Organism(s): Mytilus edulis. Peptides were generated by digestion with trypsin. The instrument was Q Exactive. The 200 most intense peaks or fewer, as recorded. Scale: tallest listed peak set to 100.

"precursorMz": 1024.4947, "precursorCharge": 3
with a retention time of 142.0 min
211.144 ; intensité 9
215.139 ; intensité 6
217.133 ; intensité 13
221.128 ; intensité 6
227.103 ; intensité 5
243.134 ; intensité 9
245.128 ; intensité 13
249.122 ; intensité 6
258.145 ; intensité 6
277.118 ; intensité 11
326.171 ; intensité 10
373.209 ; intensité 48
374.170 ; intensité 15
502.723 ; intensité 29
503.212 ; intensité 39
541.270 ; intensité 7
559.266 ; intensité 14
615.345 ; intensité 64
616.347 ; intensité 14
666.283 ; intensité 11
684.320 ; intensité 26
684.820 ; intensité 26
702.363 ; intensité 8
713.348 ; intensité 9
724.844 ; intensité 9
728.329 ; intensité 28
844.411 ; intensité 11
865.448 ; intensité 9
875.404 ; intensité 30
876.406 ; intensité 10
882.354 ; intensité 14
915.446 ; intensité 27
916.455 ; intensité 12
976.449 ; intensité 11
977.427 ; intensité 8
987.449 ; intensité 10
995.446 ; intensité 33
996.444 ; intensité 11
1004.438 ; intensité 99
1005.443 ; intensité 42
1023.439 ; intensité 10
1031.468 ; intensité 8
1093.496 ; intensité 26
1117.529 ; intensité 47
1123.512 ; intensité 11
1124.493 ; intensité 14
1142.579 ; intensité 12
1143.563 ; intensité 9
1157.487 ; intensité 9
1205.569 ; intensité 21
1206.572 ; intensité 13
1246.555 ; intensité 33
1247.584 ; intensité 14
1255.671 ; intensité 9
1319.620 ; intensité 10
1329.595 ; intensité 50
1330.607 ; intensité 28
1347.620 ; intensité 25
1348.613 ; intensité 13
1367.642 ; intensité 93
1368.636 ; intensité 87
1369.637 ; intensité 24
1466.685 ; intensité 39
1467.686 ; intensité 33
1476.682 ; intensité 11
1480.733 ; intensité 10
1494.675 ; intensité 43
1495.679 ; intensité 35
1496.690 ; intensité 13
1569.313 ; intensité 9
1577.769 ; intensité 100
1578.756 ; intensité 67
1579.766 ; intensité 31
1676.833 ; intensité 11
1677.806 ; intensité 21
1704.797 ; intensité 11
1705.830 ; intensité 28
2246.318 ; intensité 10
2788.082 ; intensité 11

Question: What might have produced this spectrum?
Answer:
1. EANREQFELETFPLPFEEYSELPEK | highly likely, 90%

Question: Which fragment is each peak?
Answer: y3 373.209, y5 615.345, y6 702.363, y9 1123.512, y11 1367.642, y11^2 684.320, y12 1480.733, y13 1577.769, b6 728.329, b7 875.404, b8 1004.438, b8^2 502.723, b9 1117.529, b9^2 559.266, b10 1246.555, b11 1347.620, b12 1494.675, b14 1704.797, y2-H2O 258.145, y8-H2O 976.449, y8-NH3 977.427, b11-H2O 1329.595, b12-H2O 1476.682, b14-NH3^2 844.411, a11 1319.620, a12 1466.685, a14 1676.833, int. PL 211.144, int. EL-CO 215.139, int. FP-CO 217.133, int. TF-CO 221.128, int. PE 227.103, int. EL 243.134, int. FP 245.128, int. TF 249.122, int. FE 277.118, int. PFE 374.170, int. PFEE 503.212, int. PLPFEE 713.348, y5 M+1 616.347, y11^2 M+1 684.820, b7 M+1 876.406, b8 M+1 1005.443, b11-H2O M+1 1330.607, b11 M+1 1348.613, y11 M+1 1368.636, y11 M+2 1369.637, a12 M+1 1467.686, b12 M+1 1495.679, b12 M+2 1496.690